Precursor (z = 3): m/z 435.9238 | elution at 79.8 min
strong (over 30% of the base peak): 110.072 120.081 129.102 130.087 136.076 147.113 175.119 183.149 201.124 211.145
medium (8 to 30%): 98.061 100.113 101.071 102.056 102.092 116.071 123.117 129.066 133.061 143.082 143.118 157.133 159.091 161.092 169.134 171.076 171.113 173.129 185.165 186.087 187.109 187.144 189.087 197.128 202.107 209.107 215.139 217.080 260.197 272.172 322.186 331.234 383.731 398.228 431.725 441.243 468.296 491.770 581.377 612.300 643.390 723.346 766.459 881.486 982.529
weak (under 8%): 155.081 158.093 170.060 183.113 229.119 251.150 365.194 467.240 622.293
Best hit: IPLTN(deam)GQIHAIK
Assignment confidence: 0.99
PTMs: deamidation on N5
Theoretical neutral mass: 1304.7452 Da
Error: +3.3 ppm
Matched intensity: 47%
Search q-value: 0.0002
From protein: Rhomboid-related protein 1 (rom-1, Q19821)
Position in protein: 41-52
Organism: Caenorhabditis elegans
Annotated peaks: 101.071: immonium Q | 110.072: immonium H | 129.102: y1-18 | 130.087: y1-17 | 147.113: y1 | 183.149: a2 | 211.145: b2 | 260.197: y2 | 322.186: int. IHA | 331.234: y3 | 383.731: y7^2+ | 398.228: y11^3+ | 441.243: y8^2+ | 468.296: y4 | 491.770: y9^2+ | 581.377: y5 | 612.300: int. PLTN(deam)GQ | 766.459: y7 | 881.486: y8 | 982.529: y9

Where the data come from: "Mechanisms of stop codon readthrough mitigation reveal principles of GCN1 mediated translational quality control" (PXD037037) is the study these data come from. Species listed for the study: Caenorhabditis elegans and Homo sapiens. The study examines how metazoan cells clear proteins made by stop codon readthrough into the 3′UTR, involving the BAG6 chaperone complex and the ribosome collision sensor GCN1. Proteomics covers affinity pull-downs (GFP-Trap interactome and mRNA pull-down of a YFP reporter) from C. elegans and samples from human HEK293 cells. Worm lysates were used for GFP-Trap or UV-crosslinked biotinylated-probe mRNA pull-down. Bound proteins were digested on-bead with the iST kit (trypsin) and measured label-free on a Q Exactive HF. The proteins were cleaved with trypsin. The instrument in this experiment was Q Exactive HF; ions were fragmented by HCD.